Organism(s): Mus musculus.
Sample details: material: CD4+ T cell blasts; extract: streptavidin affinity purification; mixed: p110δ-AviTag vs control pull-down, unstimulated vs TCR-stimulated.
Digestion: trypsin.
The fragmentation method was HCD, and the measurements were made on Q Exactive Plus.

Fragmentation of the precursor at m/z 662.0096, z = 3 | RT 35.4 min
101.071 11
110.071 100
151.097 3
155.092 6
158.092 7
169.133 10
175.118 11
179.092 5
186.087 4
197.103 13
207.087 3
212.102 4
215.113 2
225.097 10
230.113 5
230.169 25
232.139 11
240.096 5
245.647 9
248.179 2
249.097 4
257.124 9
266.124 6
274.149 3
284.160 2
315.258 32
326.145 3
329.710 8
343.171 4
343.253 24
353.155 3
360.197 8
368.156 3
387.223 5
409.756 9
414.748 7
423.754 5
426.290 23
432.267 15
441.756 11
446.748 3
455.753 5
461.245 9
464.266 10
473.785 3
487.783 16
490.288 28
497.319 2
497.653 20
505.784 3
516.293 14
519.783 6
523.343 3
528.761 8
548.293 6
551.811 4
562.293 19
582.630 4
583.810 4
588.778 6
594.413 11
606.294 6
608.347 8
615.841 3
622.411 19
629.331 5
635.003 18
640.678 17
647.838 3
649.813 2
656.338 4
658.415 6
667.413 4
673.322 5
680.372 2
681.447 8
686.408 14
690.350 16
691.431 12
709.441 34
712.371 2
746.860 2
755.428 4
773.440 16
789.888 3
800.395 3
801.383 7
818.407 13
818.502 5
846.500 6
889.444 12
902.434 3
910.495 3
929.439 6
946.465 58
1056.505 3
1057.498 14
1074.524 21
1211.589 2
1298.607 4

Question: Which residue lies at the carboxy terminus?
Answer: R, that is, arginine.

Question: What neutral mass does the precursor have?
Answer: Evaluating 3 × (m/z − 1.00728) gives 1983.007 Da.

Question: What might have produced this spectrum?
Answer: [TMT6plex]-IM[Oxidation]PVSHQGAQQTTQGR - near certain, 99%

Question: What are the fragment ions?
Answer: 175.118 = y1 | 232.139 = y2 | 360.197 = y3 | 461.245 = y4 | 562.293 = y5 | 690.350 = y6 | 818.407 = y7 | 889.444 = y8 | 946.465 = y9 | 1074.524 = y10 | 1211.589 = y11 | 606.294 = y11++ | 1298.607 = y12 | 649.813 = y12++ | 343.253 = b1 | 490.288 = b2 | 686.408 = b4 | 773.440 = b5 | 910.495 = b6 | 455.753 = b6++ | 519.783 = b7++ | 548.293 = b8++ | 583.810 = b9++ | 647.838 = b10++ | 158.092 = y1-NH3 | 215.113 = y2-NH3 | 343.171 = y3-NH3 | 673.322 = y6-NH3 | 800.395 = y7-H2O | 801.383 = y7-NH3 | 929.439 = y9-NH3 | 1056.505 = y10-H2O | 1057.498 = y10-NH3 | 528.761 = y10-H2O++ | 426.290 = b2-CH4SO | 523.343 = b3-CH4SO | 622.411 = b4-CH4SO | 709.441 = b5-CH4SO | 755.428 = b5-H2O | 846.500 = b6-CH4SO | 446.748 = b6-H2O++ | 315.258 = a1 | 658.415 = a4 | 640.678 = p-CH4SO+++ | 656.338 = p-NH3+++ | 186.087 = int QG | 197.103 = int SH-CO | 207.087 = int SH-H2O | 212.102 = int QT-H2O | 225.097 = int SH | 230.113 = int QT | 257.124 = int QQ | 266.124 = int HQ | 284.160 = int PVS | 353.155 = int SHQ | 101.071 = immonium Q | 110.071 = immonium H | 230.169 = whole tag

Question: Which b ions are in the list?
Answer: b1, b2, b4, b5, b6, b7, b8, b9 and b10.